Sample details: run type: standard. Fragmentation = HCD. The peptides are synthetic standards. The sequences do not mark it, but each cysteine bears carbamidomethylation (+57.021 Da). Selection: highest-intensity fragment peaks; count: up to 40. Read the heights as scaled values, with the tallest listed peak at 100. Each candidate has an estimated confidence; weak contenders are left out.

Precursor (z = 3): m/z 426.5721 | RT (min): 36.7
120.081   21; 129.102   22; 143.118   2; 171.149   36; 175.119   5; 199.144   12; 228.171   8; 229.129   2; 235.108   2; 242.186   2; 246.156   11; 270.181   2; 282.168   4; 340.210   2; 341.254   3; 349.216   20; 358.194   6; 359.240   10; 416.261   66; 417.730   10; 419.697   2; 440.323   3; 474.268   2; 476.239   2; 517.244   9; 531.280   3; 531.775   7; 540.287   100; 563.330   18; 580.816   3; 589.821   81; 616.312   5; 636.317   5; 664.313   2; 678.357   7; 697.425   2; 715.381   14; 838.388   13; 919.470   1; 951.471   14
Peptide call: VVKICDFGLAR
Est. probability: 99%
Modified residues: only the fixed ones | Elemental formula: C57H96N16O15S | Calculated monoisotopic mass: 1276.6962 Da | Error: -1.3 ppm | Intensity explained: 86% | Bonds covered: 10 of 10
Labelled peaks: 540.29 y9²⁺, 589.82 y10²⁺, 416.26 y4, 171.15 a2, 120.08 F immonium, 563.33 y5, 951.47 y8, 715.38 b6, 838.39 y7, 199.14 b2, 246.16 y2, 359.24 y3, 517.24 int KICD, 228.17 int VK, 531.78 y9-NH3²⁺, 678.36 y6, 358.19 b6²⁺, 175.12 y1, 282.17 y5²⁺, 531.28 y9-H2O²⁺, 580.82 y10-H2O²⁺, 341.25 int VKI, 440.32 b4, 476.24 y8²⁺, 229.13 y2-NH3, 419.70 y7²⁺, 242.19 int KI, 919.47 b8